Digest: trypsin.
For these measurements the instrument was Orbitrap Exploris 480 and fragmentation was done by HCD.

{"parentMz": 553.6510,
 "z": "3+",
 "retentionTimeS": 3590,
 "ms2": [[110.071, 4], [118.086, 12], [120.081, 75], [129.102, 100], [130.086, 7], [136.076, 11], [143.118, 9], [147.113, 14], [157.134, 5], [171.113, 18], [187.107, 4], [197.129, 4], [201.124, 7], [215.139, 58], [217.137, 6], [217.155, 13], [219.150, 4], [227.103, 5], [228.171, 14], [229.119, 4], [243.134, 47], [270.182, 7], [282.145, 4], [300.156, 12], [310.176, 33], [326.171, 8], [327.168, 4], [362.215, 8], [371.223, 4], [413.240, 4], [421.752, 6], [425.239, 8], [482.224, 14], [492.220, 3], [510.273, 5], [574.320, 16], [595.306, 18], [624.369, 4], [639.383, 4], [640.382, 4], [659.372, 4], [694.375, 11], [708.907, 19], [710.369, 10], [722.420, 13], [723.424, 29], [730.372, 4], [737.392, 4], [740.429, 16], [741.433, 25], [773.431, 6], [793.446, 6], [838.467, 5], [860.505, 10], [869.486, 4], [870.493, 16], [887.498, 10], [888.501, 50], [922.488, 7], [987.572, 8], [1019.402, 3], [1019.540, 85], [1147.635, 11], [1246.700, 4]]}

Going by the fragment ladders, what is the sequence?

The neutral mass of the precursor (m/z 553.6510, 3+) is 1657.931 Da.

y series from the C-terminal end, starting value H2O + H+ (19.018):
y1 147.113: +128.095 = K
y2 310.176: +163.063 = Y
y4 482.224: +172.048 = a gap, perhaps D + G
y5 595.306: +113.082 = L/I
y6 694.375: +99.069 = V
y7 793.446: +99.071 = V
y8 922.488: +129.042 = E
y9 1019.540: +97.052 = P
y10 1147.635: +128.095 = K
y11 1246.700: +99.065 = V
Interval from the last y ion to the full peptide (MH+): 412.24 = a gap, not read here

b series, read from the N-terminus, starting from a proton (1.007):
b2 243.134: +242.127 = a gap, perhaps E + L/I, or K + N
b4 413.240: +170.106 = a gap, perhaps A + V, or G + L/I

Result: [242.127 Da][170.106 Da]VKPEVVL[172.048 Da]YK, incomplete where a mass is shown. I and L are not distinguished.

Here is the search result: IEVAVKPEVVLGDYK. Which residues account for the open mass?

Gap 242.127 -> IE (242.127)
Gap 170.106 -> VA (170.106)
Gap 172.048 -> GD (172.048)
Whole peptide: calculated 1657.929 Da, measured 1657.931.

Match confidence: 0.99
Fragment ions: 147.113 (y1), 310.176 (y2), 482.224 (y4), 595.306 (y5), 694.375 (y6), 793.446 (y7), 922.488 (y8), 1019.540 (y9), 510.273 (y9++), 1147.635 (y10), 574.320 (y10++), 1246.700 (y11), 659.372 (y12++), 708.907 (y13++), 773.431 (y14++), 243.134 (b2), 413.240 (b4), 129.102 (y1-H2O), 130.086 (y1-NH3), 425.239 (b8-NH3++), 215.139 (a2), 143.118 (internal-VA-CO), 171.113 (internal-VA), 201.124 (internal-EV-CO), 227.103 (internal-PE), 228.171 (internal-VK), 229.119 (internal-EV), 270.182 (internal-VAV), 282.145 (internal-EVA-H2O), 300.156 (internal-EVA), 326.171 (internal-PEV), 136.076 (immonium Y)